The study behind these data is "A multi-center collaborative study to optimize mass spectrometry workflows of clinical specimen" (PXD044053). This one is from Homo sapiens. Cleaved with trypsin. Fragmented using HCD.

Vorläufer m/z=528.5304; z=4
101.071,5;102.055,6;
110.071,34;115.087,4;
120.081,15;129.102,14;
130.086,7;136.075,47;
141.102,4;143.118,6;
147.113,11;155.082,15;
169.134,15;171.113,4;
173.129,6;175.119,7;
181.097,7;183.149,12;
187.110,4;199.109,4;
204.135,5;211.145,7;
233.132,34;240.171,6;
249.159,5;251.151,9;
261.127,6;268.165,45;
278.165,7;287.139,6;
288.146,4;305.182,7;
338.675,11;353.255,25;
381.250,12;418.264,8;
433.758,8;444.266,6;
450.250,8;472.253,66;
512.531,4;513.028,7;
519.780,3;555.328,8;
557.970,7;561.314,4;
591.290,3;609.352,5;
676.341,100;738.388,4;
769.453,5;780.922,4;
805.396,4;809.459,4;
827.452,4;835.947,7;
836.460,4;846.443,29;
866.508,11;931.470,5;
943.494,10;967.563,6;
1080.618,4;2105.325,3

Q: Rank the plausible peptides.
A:
#1 M(ox)LYQNDLHLTPTLHLTGK (confidence 0.99)

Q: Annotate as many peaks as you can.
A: 101.071: imm(Q), 110.071: imm(H), 129.102: y1-H2O, 130.086: y1-NH3, 136.075: imm(Y), 147.113: y1, 187.110: y2-NH3, 204.135: y2, 233.132: a2, 261.127: b2, 278.165: y5++, 305.182: y3, 418.264: y4, 433.758: y8++, 444.266: y12+++, 512.531: prec-CH4SO++++, 555.328: y5, 609.352: y11++, 769.453: y7, 835.947: y15-NH3++, 866.508: y8, 967.563: y9

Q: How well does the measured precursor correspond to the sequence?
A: By calculation the m/z is 528.5293, which means an error of +2.1 ppm.